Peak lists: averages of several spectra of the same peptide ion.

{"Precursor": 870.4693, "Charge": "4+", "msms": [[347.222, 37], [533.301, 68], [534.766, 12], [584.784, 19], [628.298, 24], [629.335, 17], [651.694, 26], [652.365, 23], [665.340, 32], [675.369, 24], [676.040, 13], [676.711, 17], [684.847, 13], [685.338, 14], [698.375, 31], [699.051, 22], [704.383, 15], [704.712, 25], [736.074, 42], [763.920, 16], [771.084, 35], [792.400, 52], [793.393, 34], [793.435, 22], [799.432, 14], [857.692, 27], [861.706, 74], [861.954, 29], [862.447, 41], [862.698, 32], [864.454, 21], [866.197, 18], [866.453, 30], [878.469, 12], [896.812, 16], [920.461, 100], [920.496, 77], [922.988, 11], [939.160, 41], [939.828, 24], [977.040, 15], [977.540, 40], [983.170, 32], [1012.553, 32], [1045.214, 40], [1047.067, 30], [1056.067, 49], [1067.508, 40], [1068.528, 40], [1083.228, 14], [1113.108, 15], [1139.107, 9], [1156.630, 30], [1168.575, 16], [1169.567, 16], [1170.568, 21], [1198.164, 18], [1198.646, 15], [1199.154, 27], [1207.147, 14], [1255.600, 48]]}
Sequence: VVAPPERKYSVWIGGSILASLSTFQQMWISK
Reliability: 0.90
Mods: none
Formula: C162H252N40O43S
Backbone bonds with an ion: 12 of 30
Fragment ions: y3 347.222, y4 533.301, y6 792.400, y7 920.461, y8 1067.508, y9 1168.575, y9++ 584.784, y10 1255.600, y10++ 628.298, y11++ 684.847, b17++ 920.496, b18++ 977.040, b18+++ 651.694, b19++ 1012.553, b19+++ 675.369, b20++ 1056.067, b20+++ 704.383, b22+++ 771.084, b26+++ 939.160, b12-NH3++ 698.375, b20-H2O++ 1047.067, b23-NH3++ 1198.164, p-NH3++++ 866.197, y11++ isotope 685.338, b20+++ isotope 704.712, y6 isotope 793.393, p-NH3++++ isotope 866.453, y8 isotope 1068.528, y9 isotope 1169.567, y9 2nd isotope 1170.568, b23-NH3++ isotope 1198.646, b23-NH3++ 2nd isotope 1199.154

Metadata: The sample material stems from Zea mays. Fragmentation used: CID.